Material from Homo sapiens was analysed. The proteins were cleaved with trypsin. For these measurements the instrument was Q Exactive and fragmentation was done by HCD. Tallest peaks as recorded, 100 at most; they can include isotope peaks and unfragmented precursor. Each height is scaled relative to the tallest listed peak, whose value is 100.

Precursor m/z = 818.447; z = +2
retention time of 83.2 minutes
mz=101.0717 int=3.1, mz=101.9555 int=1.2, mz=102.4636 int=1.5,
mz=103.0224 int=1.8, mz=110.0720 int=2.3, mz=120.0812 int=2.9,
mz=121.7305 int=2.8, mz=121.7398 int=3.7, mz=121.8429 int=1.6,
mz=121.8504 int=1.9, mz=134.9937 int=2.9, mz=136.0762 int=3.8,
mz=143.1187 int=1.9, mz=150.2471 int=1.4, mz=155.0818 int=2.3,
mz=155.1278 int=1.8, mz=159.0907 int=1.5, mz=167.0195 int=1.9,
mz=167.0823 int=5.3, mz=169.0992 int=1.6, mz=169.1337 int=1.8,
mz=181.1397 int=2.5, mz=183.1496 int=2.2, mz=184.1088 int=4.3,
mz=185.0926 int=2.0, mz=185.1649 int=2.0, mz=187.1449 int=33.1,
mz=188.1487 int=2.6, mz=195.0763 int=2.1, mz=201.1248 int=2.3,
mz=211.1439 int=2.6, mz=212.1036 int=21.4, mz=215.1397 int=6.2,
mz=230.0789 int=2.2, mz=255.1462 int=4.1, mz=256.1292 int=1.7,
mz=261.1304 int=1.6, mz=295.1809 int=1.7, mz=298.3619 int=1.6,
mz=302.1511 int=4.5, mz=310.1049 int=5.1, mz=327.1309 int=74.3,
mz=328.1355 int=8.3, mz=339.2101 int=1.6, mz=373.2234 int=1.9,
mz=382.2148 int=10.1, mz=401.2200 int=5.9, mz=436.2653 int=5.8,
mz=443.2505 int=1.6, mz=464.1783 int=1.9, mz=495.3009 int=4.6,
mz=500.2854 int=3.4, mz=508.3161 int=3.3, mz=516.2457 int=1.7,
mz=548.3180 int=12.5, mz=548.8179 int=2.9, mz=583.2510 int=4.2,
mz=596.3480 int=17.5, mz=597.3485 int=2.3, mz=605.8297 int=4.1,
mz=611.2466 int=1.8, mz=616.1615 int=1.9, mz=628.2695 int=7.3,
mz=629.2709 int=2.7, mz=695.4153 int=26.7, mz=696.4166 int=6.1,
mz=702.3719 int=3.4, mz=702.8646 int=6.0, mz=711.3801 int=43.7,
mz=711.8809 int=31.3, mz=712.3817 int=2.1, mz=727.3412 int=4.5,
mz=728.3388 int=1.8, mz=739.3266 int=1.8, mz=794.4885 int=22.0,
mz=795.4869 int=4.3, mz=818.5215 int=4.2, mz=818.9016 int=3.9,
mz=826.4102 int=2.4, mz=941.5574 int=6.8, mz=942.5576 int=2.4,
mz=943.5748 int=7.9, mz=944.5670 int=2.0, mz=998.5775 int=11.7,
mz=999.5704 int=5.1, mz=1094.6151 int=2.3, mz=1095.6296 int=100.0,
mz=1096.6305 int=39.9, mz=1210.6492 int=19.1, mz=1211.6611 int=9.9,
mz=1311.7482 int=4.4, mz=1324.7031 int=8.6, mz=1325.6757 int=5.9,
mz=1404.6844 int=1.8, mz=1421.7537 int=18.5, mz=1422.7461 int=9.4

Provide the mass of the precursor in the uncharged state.
A neutral mass of 1634.879 Da follows from (m/z − 1.00728) × 2.

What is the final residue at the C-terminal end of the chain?
Arginine, symbol R.

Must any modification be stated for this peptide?
Yes, this peptide has a heavy SILAC label on R15.

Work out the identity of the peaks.
ion	m/z
y1 +R(+6.02)	181.1397
y2 +N	295.1809
y3 +S	382.2148
y4 +L	495.3009
y5 +T	596.3480
y6 +V	695.4153
y7 +V	794.4885
y8 +F	941.5574
y9 +G	998.5775
y10 +P	1095.6296
y10 2+	548.3180
y11 +D	1210.6492
y11 2+	605.8297
y12 +N	1324.7031
y13 +P	1421.7537
y13 2+	711.3801
b2 +TI	215.1397
y13-H2O 2+	702.3719
y13-NH3 2+	702.8646
a2	187.1449
internal PG	155.0818
internal IP-CO	183.1496
internal PN-CO	184.1088
internal VT	201.1248
internal IP	211.1439
internal PN	212.1036
internal ND	230.0789
internal PGF	302.1511
internal PND	327.1309
internal PGFV	401.2200
internal PGFVV	500.2854
Imm-F	120.0812
a2 isotope	188.1487
internal PND isotope	328.1355
y10 2+ isotope	548.8179
y5 isotope	597.3485
y6 isotope	696.4166
y13 2+ isotope	711.8809
y13 2+ 2nd isotope	712.3817
y7 isotope	795.4869
y8 isotope	942.5576
y10 isotope	1096.6305
y11 isotope	1211.6611
y13 isotope	1422.7461

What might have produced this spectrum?
TIPNDPGFVVTLSNR(+6.02)
Estimated confidence: 0.99

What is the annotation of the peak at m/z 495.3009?
The ion y4 accounts for m/z 495.3009: the last 4 residues (LSNR), charge 1+.

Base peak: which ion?
m/z 1095.6296 is y10: the last 10 residues (PGFVVTLSNR), charge 1+.

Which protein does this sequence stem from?
Ubiquitin carboxyl-terminal hydrolase 7 (USP7, Q93009), residues 802 to 816.